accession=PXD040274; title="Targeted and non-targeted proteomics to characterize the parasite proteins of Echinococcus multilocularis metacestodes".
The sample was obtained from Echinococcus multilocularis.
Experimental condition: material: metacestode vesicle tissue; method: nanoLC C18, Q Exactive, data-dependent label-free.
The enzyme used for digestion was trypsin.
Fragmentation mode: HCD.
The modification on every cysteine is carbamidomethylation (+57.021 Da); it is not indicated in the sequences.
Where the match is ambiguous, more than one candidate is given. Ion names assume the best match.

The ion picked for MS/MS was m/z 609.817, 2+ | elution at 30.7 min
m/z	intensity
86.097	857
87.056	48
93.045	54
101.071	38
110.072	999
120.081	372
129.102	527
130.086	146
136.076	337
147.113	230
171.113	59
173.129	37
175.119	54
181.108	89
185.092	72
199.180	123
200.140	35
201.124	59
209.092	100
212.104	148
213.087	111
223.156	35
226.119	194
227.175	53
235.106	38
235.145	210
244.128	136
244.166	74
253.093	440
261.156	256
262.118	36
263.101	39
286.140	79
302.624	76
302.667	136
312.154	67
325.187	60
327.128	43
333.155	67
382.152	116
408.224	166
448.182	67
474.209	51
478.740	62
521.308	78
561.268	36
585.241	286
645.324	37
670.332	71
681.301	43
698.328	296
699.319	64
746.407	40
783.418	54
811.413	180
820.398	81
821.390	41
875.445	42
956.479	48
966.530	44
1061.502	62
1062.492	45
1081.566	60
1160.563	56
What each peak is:
147.113 y1+
261.156 y2+
408.224 y3+
521.308 y4+
1081.566 y9+
253.093 b2+
585.241 b5+
698.328 b6+
811.413 b7+
129.102 y1-H2O+
130.086 y1-NH3+
244.128 y2-NH3+
382.152 b3-H2O+
681.301 b6-NH3+
670.332 a6+
783.418 a7+
199.180 internal-IL-CO
227.175 internal-IL
235.106 internal-DF-CO
262.118 internal-FN
263.101 internal-DF
333.155 internal-FGQ
448.182 internal-DFGQ
86.097 immonium L/I
87.056 immonium N
101.071 immonium Q
110.072 immonium H
120.081 immonium F
Peptide candidates:
  HDFGQILFNK - 0.99
PTMs: none; Molecular formula: C57H83N15O15; Theoretical neutral mass: 1217.6193 Da; Source protein: FERM domain containing protein 3 (EmuJ_000890800, A0A068YG04); Residues: 64-73; Organism: Echinococcus multilocularis; Neutral mass: 1217.619 Da